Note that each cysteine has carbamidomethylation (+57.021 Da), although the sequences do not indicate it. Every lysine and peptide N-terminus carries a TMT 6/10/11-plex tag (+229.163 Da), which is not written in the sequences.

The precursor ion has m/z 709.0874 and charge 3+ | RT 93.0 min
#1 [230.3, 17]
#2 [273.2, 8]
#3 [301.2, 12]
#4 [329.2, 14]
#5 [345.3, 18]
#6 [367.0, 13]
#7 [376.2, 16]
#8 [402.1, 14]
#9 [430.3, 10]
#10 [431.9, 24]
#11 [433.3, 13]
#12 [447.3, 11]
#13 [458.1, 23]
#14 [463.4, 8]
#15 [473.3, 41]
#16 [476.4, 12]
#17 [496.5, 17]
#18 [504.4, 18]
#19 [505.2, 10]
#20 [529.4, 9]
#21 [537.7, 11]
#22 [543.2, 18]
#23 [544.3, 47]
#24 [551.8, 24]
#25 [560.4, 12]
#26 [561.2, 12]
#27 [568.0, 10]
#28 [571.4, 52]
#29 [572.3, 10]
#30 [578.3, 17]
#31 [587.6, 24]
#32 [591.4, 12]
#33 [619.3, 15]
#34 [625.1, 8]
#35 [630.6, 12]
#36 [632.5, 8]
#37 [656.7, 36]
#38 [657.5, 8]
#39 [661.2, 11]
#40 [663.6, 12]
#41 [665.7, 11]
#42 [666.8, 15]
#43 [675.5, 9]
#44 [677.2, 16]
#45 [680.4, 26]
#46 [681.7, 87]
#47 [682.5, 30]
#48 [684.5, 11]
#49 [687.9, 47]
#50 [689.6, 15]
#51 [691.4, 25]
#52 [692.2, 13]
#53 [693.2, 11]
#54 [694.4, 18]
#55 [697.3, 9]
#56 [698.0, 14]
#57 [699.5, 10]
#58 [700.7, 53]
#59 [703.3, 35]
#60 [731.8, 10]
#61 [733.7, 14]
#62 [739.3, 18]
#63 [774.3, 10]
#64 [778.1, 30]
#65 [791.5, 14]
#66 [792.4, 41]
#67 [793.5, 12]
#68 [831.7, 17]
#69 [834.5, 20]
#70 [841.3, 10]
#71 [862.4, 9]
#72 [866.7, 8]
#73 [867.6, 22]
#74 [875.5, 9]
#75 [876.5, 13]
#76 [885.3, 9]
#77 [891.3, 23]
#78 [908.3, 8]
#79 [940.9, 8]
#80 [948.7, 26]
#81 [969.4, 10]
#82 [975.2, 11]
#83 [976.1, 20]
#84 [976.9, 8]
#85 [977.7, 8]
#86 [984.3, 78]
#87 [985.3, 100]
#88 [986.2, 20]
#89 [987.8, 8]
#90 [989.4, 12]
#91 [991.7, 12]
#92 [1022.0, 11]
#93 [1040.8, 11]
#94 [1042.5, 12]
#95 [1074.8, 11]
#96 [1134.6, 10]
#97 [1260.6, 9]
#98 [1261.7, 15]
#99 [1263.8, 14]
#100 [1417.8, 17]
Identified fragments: 376.2 y1 +K; 733.7 y2 +K; 862.4 y3 +E; 431.9 y3(2+); 991.7 y4 +E; 496.5 y4(2+); 661.2 y7(2+) +SLE; 1417.8 y8 +P; 473.3 y8(3+); 778.1 y9(2+) +H; 834.5 y10(2+) +L; 891.3 y11(2+) +L; 345.3 b1 +D; 458.1 b2 +L; 571.4 b3 +L; 1134.6 b8; 568.0 b8(2+); 1263.8 b9 +E; 632.5 b9(2+); 875.5 b11(2+) +EK; 987.8 b7-H2O; 687.9 b10-H2O(2+); 866.7 b11-H2O(2+); 430.3 a2; 703.3 precursor-H2O(3+); 572.3 b3 isotope
Candidates: {"DLLHPSLEEEKK": 0.99}
Precursor mass error: +0.2 ppm
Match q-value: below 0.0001
Source protein: Ribosomal protein eS27-like (RPS27L, Q71UM5)
Protein's organism: Homo sapiens
Neutral mass: 2124.240 Da
Order not fixed by the main ion series: S6-E8

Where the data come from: Material from Homo sapiens was analysed. Digestion: trypsin. The measurements used Orbitrap Fusion as the mass spectrometer and CID for fragmentation. Expect fragment mass errors of up to 0.5 m/z.